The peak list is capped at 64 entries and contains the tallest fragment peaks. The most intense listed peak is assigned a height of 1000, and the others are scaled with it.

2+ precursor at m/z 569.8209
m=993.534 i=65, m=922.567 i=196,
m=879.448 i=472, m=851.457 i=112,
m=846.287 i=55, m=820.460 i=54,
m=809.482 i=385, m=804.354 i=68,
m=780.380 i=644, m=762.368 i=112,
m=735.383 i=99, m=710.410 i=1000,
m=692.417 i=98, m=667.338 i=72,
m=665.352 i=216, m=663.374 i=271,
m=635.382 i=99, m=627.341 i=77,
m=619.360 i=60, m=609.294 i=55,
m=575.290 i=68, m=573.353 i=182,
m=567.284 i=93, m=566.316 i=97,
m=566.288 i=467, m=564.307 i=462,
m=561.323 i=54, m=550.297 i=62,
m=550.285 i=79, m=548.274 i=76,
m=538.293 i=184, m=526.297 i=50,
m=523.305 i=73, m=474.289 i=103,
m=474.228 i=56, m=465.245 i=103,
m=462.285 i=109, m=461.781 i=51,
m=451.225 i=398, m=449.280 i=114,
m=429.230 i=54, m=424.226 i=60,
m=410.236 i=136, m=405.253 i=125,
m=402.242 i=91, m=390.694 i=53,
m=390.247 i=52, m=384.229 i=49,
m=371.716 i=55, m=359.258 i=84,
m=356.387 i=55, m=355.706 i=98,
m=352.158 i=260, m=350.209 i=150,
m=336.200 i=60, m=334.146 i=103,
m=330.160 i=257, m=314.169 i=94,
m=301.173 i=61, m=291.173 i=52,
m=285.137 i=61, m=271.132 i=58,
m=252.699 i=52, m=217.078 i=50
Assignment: SELVHVDVIK (very strong, 99%)
Mods: none; Molecular formula: C51H87N13O16; Mass error: -10.6 ppm; Intensity explained: 64%; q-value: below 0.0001; Neutral mass: 1137.627 Da; Residues whose order the peaks leave open: I9-K10
Labelled peaks:
m=993.534 i=65 [none], m=922.567 i=196 [y8],
m=879.448 i=472 [b8], m=851.457 i=112 [a8],
m=846.287 i=55 [none], m=820.460 i=54 [none],
m=809.482 i=385 [y7], m=804.354 i=68 [none],
m=780.380 i=644 [b7], m=762.368 i=112 [b7-H2O],
m=735.383 i=99 [none], m=710.410 i=1000 [y6],
m=692.417 i=98 [none], m=667.338 i=72 [none],
m=665.352 i=216 [b6], m=663.374 i=271 [none],
m=635.382 i=99 [none], m=627.341 i=77 [none],
m=619.360 i=60 [none], m=609.294 i=55 [none],
m=575.290 i=68 [none], m=573.353 i=182 [y5],
m=567.284 i=93 [none], m=566.316 i=97 [none],
m=566.288 i=467 [b5], m=564.307 i=462 [none],
m=561.323 i=54 [none], m=550.297 i=62 [none],
m=550.285 i=79 [none], m=548.274 i=76 [b5-H2O],
m=538.293 i=184 [a5], m=526.297 i=50 [y9++],
m=523.305 i=73 [none], m=474.289 i=103 [y4],
m=474.228 i=56 [none], m=465.245 i=103 [none],
m=462.285 i=109 [none], m=461.781 i=51 [y8++],
m=451.225 i=398 [int(VHVD)], m=449.280 i=114 [int(LVHV)],
m=429.230 i=54 [b4], m=424.226 i=60 [none],
m=410.236 i=136 [none], m=405.253 i=125 [y7++],
m=402.242 i=91 [none], m=390.694 i=53 [b7++],
m=390.247 i=52 [none], m=384.229 i=49 [none],
m=371.716 i=55 [none], m=359.258 i=84 [y3],
m=356.387 i=55 [none], m=355.706 i=98 [y6++],
m=352.158 i=260 [int(HVD)], m=350.209 i=150 [none],
m=336.200 i=60 [int(VHV)], m=334.146 i=103 [none],
m=330.160 i=257 [b3], m=314.169 i=94 [int(VDV)],
m=301.173 i=61 [none], m=291.173 i=52 [none],
m=285.137 i=61 [none], m=271.132 i=58 [none],
m=252.699 i=52 [none], m=217.078 i=50 [b2]

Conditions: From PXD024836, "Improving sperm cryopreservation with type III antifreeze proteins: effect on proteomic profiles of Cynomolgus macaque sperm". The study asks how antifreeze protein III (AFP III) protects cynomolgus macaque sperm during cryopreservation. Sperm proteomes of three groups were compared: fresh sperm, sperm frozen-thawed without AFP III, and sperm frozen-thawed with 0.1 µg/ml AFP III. Conditions of this sample: organism: Macaca fascicularis; material: sperm. Proteolysis was carried out with trypsin. For these measurements the instrument was timsTOF Pro.